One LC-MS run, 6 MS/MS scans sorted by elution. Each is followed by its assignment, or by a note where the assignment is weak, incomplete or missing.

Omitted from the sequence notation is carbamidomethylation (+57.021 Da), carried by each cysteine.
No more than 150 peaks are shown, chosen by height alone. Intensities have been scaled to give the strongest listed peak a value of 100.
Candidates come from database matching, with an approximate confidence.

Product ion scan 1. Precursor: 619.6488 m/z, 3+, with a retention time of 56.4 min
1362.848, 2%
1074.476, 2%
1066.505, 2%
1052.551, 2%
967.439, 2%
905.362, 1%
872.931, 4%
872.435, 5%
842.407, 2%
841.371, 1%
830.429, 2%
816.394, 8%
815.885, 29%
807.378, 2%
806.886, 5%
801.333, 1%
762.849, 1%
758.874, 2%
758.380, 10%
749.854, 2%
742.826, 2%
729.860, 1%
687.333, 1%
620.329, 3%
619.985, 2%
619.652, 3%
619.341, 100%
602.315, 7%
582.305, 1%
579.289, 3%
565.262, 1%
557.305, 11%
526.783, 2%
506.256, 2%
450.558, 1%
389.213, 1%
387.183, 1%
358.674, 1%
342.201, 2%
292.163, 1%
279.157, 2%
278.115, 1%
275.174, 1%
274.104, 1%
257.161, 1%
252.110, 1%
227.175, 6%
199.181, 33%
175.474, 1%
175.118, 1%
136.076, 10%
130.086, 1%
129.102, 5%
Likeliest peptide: LLDGTYKVDTATPANQK with a sodium ion in place of a proton (+21.982 Da); the site is not settled, probability 0.90
Neutral mass: 1855.925 Da
Fragment annotation: 129.102: y1-H2O, 130.086: y1-NH3, 136.076: Y immonium, 199.181: a2, 227.175: b2, 257.161: y2-H2O, 274.104: int DGT, 275.174: y2, 279.157: y5^2+, 292.163: int YK, 342.201: b3, 389.213: y3, 557.305: y5, 619.652: prec^3+, 619.985: prec^3+ iso1, 729.860: y13^2+, 749.854: y14-NH3^2+, 758.380: y14^2+, 758.874: y14^2+ iso1, 806.886: y15-H2O^2+, 815.885: y15^2+, 816.394: y15^2+ iso1, 830.429: y8, 872.435: y16^2+, 872.931: y16^2+ iso1, 967.439: y9, 1066.505: y10

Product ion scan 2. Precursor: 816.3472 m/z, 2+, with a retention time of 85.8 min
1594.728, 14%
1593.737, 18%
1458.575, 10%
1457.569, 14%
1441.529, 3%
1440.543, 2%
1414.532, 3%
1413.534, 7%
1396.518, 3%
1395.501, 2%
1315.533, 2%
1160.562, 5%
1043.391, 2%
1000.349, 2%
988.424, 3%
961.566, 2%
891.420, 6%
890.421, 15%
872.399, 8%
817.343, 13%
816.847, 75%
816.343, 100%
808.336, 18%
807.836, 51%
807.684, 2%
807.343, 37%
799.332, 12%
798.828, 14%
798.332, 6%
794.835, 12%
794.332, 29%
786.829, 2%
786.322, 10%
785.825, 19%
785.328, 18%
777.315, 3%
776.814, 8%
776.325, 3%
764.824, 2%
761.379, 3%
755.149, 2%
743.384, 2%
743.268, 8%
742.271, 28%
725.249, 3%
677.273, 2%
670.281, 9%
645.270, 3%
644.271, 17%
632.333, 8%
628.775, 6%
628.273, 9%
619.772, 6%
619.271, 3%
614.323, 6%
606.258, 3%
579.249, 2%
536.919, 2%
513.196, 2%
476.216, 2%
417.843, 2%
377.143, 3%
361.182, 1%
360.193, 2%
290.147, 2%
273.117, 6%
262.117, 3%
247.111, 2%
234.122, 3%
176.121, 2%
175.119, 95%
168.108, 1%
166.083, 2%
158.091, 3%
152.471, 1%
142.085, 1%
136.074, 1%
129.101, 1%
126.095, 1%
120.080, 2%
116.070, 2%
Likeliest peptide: NFDVLDEETGLADR and a calcium ion in place of two protons (+37.947 Da), position not fixed by the fragments, probability 0.90
Neutral mass: 1630.680 Da
Fragment annotation: 120.080: F immonium, 158.091: y1-NH3, 175.119: y1, 176.121: y1 iso1, 234.122: a2, 262.117: b2, 273.117: y2-NH3, 290.147: y2, 361.182: y3, 377.143: b3, 476.216: b4, 513.196: y9-H2O^2+, 614.323: y6-H2O, 619.271: y11-H2O^2+, 628.273: y11^2+, 628.775: y11^2+ iso1, 632.333: y6, 677.273: y12-NH3^2+, 725.249: b6-NH3, 742.271: b6, 743.268: b6 iso1, 761.379: y7, 807.343: prec-H2O^2+, 807.836: prec-NH3^2+, 808.336: prec-NH3^2+ iso1, 816.343: prec^2+, 816.847: prec^2+ iso1, 817.343: prec^2+ iso2, 872.399: y8-H2O, 890.421: y8, 891.420: y8 iso1, 1000.349: b8, 1043.391: y9, 1440.543: b13-NH3, 1457.569: b13, 1458.575: b13 iso1

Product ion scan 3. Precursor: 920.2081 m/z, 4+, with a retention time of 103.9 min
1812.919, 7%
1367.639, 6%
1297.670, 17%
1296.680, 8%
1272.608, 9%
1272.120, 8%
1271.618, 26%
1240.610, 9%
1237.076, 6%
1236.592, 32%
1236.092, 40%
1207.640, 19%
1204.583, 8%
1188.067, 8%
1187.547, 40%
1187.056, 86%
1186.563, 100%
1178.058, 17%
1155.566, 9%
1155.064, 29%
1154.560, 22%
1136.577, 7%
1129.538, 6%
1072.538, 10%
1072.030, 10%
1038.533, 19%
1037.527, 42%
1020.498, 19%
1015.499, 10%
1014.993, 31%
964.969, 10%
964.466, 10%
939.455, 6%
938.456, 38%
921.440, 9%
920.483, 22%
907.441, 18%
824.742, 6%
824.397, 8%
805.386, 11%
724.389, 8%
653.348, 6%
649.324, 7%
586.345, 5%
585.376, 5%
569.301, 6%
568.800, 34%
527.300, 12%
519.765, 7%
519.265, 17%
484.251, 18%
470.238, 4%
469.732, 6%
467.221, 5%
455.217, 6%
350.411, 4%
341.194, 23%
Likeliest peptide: AALNNPEVEVVAVN(+0.98)DLTDANM(+15.99)LAHLLQYDSVHGK, probability 0.30; else AALNNPEVEVVAVNDLTDAN(+0.98)M(+15.99)LAHLLQYDSVHGK, probability 0.25; else AALNNPEVEVVAVNDLTDANM(+15.99)LAHLLQ(+0.98)YDSVHGK, probability 0.10
The fragments leave the site open.
Neutral mass: 3676.803 Da
Fragment annotation under the best match: 341.194: y3, 455.217: int PEVE, 467.221: y8^2+, 484.251: b5, 527.300: y5, 653.348: int PEVEVV, 805.386: y7, 824.397: y22^3+, 938.456: b9, 939.455: b9 iso1, 964.466: y17^2+, 964.969: y17^2+ iso1, 1014.993: y18^2+, 1015.499: y18^2+ iso1, 1020.498: b10-NH3, 1037.527: b10, 1038.533: b10 iso1, 1136.577: b11, 1154.560: y21-CH4SO^2+, 1155.064: y21-CH4SO^2+ iso1, 1155.566: y21-CH4SO^2+ iso2, 1178.058: y21-NH3^2+, 1186.563: y21^2+, 1187.056: y21^2+ iso1, 1207.640: b12, 1236.092: y22^2+, 1236.592: y22^2+ iso1, 1271.618: y23^2+, 1272.120: y23^2+ iso1, 1296.680: y11, 1812.919: y16

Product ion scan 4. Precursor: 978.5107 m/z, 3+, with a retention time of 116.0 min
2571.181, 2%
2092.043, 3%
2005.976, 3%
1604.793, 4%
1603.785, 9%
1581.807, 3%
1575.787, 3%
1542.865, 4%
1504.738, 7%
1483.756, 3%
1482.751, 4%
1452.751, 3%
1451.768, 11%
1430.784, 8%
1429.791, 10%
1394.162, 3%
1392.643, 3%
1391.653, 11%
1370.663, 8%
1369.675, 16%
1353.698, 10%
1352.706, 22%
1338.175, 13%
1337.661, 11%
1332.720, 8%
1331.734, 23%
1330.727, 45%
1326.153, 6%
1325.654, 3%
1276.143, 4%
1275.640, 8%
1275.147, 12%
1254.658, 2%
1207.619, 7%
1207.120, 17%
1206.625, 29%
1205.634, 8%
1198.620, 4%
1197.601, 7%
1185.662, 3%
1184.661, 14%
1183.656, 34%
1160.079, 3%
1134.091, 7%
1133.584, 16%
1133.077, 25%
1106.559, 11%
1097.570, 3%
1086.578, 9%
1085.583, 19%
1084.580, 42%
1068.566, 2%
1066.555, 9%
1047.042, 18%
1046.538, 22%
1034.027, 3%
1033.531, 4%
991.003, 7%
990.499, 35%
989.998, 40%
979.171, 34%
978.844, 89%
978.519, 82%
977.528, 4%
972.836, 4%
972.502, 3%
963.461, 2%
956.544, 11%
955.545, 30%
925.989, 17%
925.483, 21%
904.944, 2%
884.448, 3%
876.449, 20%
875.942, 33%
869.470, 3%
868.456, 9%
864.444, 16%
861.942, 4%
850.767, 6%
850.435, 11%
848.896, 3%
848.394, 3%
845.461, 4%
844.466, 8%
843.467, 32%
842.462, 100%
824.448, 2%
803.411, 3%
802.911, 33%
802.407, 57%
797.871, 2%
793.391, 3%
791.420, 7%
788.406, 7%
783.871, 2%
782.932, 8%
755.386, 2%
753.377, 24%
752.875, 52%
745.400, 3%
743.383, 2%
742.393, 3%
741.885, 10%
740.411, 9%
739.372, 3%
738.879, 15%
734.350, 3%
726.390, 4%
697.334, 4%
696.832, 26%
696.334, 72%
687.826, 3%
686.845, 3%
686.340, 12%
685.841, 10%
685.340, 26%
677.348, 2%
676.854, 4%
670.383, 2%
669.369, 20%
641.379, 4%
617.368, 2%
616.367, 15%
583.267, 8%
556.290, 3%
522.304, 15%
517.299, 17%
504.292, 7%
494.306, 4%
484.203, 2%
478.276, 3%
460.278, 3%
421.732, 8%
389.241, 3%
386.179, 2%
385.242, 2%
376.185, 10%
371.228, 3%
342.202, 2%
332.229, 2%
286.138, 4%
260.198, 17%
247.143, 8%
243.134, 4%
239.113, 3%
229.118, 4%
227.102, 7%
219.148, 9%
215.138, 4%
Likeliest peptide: unidentified
Neutral mass: 2932.510 Da

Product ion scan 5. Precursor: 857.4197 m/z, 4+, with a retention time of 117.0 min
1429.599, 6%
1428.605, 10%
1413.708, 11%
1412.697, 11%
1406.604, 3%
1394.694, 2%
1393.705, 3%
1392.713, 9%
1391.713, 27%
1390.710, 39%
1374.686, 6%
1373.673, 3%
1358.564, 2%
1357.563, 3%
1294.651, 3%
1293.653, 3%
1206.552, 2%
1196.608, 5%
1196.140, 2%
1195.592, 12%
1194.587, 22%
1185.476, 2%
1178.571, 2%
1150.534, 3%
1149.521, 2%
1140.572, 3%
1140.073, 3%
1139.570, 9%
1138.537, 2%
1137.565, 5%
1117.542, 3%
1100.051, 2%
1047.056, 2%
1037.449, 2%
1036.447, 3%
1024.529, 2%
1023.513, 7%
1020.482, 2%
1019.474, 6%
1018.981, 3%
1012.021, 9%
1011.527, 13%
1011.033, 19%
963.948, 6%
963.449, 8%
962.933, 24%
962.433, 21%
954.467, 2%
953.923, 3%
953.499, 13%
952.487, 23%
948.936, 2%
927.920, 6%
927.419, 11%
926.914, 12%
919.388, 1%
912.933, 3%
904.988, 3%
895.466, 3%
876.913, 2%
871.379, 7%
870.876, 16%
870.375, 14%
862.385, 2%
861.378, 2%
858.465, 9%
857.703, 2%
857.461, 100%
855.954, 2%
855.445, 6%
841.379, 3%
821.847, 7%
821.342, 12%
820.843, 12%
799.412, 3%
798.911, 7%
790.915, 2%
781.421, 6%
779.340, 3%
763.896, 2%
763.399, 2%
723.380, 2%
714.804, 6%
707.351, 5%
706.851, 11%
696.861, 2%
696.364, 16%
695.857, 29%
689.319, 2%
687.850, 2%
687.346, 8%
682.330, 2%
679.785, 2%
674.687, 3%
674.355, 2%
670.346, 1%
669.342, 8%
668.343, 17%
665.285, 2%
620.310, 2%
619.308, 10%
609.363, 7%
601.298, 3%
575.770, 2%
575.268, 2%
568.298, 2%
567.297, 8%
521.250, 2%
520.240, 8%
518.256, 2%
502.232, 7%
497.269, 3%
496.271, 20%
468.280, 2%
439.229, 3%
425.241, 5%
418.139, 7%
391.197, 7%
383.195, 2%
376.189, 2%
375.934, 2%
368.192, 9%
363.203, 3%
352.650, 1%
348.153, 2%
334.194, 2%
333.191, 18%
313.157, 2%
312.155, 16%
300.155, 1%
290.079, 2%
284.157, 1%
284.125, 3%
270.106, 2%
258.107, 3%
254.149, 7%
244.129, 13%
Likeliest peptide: none found
Neutral mass: 3425.650 Da

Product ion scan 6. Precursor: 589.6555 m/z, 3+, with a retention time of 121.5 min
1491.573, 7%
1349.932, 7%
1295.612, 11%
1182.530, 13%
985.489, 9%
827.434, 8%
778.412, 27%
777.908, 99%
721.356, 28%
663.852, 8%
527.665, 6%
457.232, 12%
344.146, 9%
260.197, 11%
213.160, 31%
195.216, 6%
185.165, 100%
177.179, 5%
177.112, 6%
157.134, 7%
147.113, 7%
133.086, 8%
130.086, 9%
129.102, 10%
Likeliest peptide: IVLDDLIEEGFGALIK, carrying a sodium ion in place of a proton (+21.982 Da) at an undetermined site, probability 0.40
Neutral mass: 1765.945 Da
Fragment annotation: 129.102: y1-H2O, 130.086: y1-NH3, 147.113: y1, 185.165: a2, 213.160: b2, 260.197: y2, 344.146: int LDD, 457.232: int LDDL, 663.852: y12^2+, 721.356: y13^2+, 777.908: y14^2+, 778.412: y14^2+ iso1, 827.434: y15^2+, 985.489: y9

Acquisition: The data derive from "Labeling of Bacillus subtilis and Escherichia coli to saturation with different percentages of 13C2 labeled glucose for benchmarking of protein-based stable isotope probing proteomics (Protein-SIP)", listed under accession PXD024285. Species listed for the study: Escherichia coli and Bacillus subtilis subsp. subtilis 6051-HGW. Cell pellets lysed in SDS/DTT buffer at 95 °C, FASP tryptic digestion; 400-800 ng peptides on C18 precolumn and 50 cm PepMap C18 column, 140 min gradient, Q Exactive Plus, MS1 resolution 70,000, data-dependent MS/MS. Cleavage enzyme: trypsin. The instrument in this experiment was Q Exactive Plus; ions were fragmented by HCD.